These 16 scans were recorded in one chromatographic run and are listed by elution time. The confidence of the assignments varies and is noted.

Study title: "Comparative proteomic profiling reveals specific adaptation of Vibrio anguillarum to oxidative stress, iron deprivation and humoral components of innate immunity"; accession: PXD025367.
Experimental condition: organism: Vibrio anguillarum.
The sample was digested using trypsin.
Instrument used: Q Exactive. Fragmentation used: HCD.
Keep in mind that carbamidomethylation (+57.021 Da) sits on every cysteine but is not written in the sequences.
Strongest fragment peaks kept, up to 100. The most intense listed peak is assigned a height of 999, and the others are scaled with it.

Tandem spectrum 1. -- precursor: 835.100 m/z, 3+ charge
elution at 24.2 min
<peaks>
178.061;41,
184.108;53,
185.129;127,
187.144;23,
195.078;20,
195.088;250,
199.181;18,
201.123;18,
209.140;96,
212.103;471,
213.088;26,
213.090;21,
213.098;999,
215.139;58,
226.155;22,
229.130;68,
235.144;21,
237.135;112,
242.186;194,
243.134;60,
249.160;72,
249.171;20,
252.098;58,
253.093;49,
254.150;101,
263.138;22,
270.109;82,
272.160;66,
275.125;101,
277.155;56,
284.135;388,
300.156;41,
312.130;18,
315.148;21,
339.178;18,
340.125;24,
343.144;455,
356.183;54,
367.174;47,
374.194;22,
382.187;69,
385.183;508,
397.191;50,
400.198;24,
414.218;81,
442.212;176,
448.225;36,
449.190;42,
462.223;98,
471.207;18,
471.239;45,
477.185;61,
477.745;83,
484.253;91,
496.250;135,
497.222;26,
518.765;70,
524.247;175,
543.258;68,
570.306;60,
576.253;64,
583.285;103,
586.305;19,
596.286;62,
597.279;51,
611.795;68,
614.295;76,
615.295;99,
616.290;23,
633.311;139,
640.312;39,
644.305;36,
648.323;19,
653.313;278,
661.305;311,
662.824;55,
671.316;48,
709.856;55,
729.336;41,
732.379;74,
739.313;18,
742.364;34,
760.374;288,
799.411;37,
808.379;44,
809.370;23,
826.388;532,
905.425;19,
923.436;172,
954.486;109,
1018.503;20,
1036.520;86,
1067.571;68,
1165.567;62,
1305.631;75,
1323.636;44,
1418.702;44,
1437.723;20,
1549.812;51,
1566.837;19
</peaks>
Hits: no confident match

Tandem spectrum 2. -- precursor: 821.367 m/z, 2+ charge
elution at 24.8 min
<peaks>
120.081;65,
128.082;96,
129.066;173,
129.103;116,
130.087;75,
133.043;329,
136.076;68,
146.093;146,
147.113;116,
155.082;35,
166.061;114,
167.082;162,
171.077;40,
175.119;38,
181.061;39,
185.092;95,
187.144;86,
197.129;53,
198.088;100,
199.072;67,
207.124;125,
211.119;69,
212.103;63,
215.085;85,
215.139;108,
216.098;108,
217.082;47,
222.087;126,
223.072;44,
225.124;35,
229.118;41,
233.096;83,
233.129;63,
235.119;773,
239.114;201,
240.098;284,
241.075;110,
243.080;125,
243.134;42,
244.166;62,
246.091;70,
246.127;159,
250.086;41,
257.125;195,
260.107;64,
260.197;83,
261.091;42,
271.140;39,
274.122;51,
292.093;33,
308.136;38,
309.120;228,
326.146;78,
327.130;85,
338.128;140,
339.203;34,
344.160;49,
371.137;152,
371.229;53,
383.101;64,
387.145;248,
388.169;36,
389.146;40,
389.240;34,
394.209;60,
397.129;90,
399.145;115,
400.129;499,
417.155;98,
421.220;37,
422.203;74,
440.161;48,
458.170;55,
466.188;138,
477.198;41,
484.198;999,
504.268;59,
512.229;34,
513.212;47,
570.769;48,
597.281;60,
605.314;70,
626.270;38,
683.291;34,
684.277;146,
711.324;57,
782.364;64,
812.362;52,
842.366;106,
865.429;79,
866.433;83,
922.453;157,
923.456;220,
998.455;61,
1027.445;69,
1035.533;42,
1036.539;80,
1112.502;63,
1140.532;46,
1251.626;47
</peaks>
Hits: unidentified
A peptide near this m/z would explain some peaks: EMQSQLGPYTDELK (2+, m/z 819.89): 147.113 y1; 260.197 y2; 261.091 b2; 389.146 b3; 389.240 y3; 504.268 y4; 605.314 y5; 865.429 y7; 922.453 y8; 1035.533 y9

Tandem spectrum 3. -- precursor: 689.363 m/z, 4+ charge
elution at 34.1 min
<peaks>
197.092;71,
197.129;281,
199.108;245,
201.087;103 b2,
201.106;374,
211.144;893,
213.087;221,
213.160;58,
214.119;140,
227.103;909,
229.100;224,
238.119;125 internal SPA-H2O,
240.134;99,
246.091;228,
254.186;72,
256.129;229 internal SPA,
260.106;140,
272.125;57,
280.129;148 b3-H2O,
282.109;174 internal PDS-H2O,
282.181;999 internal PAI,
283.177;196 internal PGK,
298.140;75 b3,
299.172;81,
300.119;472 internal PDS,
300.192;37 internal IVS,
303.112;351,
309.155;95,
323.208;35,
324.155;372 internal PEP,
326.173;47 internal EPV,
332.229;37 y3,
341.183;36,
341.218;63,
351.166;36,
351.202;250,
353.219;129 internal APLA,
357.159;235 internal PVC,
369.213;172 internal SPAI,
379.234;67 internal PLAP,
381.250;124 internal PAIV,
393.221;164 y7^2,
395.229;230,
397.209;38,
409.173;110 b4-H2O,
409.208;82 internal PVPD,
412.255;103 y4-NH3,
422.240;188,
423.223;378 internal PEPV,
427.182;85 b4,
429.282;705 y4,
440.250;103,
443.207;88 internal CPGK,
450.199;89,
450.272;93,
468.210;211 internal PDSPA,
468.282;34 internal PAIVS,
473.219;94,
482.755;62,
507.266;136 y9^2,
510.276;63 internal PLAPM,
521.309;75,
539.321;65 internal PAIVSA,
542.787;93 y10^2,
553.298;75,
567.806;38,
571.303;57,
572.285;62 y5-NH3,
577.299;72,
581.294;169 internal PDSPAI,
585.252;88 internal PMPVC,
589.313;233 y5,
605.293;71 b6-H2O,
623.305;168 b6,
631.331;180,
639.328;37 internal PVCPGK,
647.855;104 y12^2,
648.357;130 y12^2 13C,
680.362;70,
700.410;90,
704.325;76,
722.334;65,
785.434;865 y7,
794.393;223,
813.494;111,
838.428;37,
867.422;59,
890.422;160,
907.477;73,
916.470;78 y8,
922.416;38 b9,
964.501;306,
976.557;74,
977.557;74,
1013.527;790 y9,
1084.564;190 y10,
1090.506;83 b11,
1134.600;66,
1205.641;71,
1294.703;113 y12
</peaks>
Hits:
#1 EAPEPVPDSPAIVSAPLAPMPVCPGKK [99%]
Intensity explained: 54%
Cleavages seen: 14 of 26

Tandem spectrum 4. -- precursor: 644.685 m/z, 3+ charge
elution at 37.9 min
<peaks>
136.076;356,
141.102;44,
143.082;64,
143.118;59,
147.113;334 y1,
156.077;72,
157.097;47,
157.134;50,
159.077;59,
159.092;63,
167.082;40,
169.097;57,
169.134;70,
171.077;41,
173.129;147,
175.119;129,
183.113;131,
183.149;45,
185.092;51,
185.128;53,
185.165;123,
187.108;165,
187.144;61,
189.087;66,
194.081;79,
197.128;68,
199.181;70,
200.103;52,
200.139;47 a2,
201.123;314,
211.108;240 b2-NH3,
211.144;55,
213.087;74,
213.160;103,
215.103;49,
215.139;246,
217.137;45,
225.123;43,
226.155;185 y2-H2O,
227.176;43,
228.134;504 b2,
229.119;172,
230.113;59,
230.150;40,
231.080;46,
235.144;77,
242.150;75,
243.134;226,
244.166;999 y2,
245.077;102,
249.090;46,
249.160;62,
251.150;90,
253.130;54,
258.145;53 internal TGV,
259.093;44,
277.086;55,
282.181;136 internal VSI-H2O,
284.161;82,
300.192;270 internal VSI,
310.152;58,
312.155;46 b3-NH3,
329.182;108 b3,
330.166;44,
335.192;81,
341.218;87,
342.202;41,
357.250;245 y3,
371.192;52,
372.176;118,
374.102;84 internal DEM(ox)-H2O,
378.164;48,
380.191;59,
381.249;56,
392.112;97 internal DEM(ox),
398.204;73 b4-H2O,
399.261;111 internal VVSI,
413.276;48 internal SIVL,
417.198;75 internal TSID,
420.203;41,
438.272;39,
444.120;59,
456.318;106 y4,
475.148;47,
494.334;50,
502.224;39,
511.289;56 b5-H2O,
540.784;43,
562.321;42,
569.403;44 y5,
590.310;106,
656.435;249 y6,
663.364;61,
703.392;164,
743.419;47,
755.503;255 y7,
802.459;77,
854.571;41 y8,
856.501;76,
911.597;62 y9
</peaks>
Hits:
#1 VQTSIDEM(ox)TGVVSIVLPK [99%]
Intensity explained: 43%
Cleavages seen: 11 of 17

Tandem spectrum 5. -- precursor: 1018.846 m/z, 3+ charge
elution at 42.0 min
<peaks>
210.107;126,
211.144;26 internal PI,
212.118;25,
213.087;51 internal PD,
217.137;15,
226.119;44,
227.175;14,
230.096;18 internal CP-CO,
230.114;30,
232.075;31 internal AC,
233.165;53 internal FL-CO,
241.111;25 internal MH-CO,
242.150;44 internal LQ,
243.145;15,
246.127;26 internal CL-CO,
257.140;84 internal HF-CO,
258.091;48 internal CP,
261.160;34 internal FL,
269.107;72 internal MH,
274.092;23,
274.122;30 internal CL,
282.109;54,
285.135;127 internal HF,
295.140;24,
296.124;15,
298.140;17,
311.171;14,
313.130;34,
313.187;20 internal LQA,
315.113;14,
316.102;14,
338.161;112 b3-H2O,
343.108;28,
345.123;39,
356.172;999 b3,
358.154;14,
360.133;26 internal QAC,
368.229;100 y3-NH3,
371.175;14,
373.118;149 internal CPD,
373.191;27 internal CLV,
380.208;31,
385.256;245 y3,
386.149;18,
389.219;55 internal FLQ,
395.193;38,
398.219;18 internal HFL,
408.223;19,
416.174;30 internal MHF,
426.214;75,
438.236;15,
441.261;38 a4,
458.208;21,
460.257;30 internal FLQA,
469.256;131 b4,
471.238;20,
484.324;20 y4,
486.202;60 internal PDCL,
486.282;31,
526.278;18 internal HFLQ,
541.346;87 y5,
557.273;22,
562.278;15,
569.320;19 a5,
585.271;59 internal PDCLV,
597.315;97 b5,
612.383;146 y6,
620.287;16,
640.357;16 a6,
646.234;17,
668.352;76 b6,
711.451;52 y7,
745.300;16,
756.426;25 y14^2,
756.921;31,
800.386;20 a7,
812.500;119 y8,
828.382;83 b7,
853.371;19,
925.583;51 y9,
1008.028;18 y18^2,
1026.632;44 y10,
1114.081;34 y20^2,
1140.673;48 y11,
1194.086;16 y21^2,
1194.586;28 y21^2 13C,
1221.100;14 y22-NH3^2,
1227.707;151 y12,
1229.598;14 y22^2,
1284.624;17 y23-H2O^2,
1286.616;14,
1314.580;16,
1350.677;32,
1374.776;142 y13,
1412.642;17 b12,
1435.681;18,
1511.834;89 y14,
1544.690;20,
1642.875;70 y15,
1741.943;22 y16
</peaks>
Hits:
#1 AHFLQACPDCLVMHFSNTITVAGVPIR [99%]
Intensity explained: 80%
Cleavages seen: 20 of 26

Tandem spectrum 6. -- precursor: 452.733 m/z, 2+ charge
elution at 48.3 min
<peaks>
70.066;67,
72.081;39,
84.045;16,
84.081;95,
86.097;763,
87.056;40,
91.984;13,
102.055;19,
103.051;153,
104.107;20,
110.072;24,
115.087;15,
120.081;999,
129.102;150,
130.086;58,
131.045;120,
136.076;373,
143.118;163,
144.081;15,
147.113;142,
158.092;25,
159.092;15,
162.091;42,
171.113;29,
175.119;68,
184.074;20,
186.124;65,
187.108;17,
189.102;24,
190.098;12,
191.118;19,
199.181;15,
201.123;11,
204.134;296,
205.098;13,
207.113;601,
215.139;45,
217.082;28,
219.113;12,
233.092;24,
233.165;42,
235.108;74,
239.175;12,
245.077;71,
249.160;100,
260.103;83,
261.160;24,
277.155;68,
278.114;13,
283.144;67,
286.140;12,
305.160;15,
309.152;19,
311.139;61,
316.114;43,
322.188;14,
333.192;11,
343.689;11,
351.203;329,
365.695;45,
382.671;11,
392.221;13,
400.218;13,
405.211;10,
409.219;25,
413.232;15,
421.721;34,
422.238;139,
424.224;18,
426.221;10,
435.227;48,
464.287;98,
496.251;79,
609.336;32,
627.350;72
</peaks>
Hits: no peptide assigned

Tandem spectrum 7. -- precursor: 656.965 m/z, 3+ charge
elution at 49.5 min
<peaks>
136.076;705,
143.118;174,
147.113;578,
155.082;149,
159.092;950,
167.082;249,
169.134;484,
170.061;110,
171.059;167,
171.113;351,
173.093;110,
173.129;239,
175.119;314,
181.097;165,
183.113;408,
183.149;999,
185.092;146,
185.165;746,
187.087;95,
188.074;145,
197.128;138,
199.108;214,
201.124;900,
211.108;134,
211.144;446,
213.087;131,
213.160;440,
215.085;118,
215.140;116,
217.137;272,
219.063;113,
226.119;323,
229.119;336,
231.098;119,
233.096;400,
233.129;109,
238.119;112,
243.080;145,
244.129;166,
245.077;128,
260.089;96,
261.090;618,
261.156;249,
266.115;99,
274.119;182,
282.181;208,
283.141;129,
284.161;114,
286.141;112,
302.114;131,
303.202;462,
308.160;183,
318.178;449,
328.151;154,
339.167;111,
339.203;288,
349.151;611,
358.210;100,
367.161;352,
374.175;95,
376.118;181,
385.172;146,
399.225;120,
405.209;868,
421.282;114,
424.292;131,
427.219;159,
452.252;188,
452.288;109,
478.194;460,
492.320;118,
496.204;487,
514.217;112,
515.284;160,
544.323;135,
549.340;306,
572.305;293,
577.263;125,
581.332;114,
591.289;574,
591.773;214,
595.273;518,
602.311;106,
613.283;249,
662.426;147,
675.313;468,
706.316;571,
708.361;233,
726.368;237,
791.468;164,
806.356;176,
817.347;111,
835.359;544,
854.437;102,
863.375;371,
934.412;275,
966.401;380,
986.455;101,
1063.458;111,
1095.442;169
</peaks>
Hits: no reliable match

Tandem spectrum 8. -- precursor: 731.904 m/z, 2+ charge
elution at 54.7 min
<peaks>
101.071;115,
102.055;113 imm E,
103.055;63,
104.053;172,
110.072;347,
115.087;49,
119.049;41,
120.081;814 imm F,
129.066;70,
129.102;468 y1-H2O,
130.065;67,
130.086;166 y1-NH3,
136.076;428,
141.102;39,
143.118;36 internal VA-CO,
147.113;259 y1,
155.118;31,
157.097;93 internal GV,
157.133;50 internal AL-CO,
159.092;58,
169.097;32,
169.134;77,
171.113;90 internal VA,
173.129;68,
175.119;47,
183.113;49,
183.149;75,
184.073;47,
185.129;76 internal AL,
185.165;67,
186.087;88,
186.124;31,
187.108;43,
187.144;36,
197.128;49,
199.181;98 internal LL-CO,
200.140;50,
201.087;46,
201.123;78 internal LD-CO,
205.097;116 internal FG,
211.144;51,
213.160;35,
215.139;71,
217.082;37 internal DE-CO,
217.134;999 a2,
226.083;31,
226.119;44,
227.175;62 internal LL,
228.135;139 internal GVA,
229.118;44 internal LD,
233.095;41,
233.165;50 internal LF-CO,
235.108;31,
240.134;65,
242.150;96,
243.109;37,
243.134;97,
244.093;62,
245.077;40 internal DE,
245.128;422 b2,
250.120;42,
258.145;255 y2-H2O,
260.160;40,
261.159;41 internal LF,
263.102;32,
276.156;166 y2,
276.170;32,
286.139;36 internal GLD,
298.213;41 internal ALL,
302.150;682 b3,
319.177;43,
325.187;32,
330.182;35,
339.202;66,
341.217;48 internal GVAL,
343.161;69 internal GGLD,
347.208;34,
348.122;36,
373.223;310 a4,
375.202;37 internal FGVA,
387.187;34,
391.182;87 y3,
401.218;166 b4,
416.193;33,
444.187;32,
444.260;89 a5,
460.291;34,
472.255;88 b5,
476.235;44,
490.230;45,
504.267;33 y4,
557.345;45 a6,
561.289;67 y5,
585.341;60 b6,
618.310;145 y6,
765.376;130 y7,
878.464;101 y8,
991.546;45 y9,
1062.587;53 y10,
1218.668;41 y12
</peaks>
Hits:
#1 PFGVALLFGGLDEK [90%]
Intensity explained: 67%
Cleavages seen: 12 of 13

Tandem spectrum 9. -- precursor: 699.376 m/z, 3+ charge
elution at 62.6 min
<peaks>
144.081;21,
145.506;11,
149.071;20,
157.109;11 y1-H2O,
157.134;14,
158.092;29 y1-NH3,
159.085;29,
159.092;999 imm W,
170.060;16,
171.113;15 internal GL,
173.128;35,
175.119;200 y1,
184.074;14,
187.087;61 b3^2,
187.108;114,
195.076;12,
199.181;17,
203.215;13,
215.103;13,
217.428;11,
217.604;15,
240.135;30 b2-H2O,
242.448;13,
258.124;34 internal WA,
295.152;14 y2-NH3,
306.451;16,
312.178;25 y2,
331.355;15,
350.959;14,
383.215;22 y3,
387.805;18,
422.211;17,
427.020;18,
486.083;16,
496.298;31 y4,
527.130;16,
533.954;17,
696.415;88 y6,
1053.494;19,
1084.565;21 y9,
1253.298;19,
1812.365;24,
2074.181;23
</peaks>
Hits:
#1 EKDGLWAVLAWMSILAHR [90%]
Intensity explained: 72%
Cleavages seen: 7 of 17

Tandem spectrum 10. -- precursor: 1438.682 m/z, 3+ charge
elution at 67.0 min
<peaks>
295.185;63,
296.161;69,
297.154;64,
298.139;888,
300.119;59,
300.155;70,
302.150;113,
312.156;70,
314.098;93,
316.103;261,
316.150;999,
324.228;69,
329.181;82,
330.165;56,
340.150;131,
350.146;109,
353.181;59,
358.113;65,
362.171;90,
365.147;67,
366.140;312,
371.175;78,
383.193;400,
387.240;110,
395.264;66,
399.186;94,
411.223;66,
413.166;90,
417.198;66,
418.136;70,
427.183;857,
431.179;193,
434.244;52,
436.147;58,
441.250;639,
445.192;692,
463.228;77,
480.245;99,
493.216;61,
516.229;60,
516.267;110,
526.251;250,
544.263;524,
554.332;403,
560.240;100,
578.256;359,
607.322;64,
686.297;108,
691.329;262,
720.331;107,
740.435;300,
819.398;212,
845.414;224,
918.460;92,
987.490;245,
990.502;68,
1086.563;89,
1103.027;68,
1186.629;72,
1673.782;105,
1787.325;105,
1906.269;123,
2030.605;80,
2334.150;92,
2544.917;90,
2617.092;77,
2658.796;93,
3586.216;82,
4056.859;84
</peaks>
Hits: no confident match

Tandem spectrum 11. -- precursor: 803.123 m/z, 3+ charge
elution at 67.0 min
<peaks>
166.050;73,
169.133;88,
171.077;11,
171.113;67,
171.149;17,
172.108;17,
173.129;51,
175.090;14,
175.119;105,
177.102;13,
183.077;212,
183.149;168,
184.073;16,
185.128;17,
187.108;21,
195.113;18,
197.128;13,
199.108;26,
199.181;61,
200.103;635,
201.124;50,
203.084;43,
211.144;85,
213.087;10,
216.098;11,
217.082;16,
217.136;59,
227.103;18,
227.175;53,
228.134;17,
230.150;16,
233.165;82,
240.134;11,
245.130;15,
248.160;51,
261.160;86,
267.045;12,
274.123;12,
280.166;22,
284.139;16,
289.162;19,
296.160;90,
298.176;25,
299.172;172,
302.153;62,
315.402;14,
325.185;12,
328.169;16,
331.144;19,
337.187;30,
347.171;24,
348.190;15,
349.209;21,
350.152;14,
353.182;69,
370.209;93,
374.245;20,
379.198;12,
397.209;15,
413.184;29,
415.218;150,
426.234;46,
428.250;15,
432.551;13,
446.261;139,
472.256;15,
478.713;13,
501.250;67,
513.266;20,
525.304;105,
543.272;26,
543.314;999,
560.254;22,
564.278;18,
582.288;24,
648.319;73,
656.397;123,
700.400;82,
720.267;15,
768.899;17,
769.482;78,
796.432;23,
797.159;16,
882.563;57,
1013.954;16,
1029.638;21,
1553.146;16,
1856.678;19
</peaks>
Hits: no reliable match

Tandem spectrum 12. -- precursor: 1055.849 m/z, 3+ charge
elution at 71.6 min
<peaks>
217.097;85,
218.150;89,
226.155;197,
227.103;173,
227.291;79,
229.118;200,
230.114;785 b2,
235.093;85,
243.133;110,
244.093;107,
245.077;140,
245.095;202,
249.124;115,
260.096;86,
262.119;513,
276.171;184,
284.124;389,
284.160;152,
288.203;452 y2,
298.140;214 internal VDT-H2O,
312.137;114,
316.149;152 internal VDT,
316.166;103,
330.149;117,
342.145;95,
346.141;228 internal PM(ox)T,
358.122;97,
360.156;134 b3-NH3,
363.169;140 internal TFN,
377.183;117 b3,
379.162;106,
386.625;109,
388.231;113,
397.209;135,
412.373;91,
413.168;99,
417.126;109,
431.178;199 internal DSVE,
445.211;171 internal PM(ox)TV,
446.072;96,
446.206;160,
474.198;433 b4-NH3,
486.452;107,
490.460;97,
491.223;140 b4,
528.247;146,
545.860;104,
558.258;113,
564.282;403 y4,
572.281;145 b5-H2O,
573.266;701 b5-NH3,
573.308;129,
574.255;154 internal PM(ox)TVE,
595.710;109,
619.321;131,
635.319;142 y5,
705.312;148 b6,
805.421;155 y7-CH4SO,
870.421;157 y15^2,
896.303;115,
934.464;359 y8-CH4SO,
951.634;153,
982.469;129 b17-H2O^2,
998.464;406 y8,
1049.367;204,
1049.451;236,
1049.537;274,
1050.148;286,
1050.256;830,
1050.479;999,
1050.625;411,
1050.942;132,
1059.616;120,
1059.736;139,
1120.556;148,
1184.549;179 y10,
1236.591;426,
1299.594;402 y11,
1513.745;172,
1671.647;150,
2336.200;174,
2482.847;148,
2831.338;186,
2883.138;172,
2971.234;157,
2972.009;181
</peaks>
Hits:
#1 QTFNVDTFKPM(ox)TVEIVDSVEAYAEM(ox)LR [90%]
Intensity explained: 37%
Cleavages seen: 11 of 26

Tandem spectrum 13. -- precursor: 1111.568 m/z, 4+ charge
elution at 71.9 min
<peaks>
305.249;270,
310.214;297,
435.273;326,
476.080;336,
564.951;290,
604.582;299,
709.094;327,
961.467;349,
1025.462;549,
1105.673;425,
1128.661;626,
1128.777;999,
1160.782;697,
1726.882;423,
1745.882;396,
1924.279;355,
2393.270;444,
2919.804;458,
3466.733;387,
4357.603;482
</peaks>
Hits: no reliable match

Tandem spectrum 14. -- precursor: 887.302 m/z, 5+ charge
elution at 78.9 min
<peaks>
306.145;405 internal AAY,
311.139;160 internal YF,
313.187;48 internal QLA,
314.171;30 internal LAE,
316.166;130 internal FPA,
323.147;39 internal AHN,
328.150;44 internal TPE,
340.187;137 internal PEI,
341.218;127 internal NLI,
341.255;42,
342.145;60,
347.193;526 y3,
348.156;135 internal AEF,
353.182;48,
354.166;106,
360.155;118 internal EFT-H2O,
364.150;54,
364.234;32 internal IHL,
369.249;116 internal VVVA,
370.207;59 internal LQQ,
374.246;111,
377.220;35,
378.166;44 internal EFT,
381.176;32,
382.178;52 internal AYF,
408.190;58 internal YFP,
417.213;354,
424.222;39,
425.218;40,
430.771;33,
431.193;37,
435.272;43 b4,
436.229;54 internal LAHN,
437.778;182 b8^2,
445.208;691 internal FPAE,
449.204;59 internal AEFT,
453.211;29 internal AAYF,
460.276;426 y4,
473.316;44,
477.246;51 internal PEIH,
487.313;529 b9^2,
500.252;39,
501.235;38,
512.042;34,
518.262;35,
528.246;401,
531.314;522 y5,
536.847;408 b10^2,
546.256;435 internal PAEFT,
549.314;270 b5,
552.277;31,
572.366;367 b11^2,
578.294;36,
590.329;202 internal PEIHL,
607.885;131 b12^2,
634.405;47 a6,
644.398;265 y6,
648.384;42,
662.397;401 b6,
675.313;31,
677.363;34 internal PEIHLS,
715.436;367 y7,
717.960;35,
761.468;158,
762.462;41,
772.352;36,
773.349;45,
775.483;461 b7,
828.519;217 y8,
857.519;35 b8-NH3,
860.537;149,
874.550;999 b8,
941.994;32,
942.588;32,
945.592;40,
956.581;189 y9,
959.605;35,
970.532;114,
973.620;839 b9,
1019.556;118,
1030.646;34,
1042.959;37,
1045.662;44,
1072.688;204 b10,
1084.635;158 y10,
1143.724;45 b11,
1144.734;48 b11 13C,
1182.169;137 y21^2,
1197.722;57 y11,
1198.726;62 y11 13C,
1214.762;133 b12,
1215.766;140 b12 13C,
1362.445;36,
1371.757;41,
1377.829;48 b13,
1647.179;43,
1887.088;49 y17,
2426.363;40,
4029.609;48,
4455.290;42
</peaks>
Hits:
#1 ILAHNLIVVVAAYFPAEFTPEIHLSVDKFLQQLALALAEK [99%]
Intensity explained: 80%
Cleavages seen: 21 of 39

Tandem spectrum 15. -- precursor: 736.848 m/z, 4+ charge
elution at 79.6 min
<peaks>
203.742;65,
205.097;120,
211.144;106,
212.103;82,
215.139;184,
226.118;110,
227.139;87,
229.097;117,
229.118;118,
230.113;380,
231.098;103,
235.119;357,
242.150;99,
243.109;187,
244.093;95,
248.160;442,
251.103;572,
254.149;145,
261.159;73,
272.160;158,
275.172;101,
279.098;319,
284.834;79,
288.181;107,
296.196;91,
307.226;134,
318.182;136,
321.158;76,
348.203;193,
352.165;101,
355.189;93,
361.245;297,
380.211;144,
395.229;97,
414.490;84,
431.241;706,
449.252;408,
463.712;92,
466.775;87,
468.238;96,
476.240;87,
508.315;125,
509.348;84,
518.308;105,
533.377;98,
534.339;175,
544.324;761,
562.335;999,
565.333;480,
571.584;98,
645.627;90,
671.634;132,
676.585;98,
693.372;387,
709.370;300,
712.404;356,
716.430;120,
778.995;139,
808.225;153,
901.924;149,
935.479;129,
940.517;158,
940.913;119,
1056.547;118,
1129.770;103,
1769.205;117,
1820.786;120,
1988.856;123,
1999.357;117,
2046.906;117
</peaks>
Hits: no confident match

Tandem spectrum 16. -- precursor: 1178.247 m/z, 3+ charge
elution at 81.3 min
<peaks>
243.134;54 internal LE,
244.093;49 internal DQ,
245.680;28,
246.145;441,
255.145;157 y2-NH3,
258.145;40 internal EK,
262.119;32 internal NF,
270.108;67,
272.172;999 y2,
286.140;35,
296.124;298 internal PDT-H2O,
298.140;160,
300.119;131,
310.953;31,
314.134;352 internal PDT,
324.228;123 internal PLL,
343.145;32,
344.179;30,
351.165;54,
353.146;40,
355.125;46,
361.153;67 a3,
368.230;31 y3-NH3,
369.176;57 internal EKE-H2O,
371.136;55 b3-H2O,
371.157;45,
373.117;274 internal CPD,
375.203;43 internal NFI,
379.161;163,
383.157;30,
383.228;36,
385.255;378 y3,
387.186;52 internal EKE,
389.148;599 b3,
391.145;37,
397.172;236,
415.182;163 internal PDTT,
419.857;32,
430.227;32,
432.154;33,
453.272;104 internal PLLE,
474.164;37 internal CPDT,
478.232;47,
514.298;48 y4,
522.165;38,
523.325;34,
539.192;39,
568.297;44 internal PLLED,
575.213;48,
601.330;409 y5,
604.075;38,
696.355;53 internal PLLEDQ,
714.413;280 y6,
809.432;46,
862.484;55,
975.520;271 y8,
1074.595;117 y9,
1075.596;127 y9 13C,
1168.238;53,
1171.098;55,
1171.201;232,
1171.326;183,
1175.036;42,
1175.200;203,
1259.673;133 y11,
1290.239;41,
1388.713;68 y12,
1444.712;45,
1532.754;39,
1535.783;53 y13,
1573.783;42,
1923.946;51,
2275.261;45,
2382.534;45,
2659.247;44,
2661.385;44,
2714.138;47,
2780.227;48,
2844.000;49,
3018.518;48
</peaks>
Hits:
#1 DLCPDTTPLLEDQIEKEFENAVNFISEIPR [90%]
Intensity explained: 62%
Cleavages seen: 11 of 29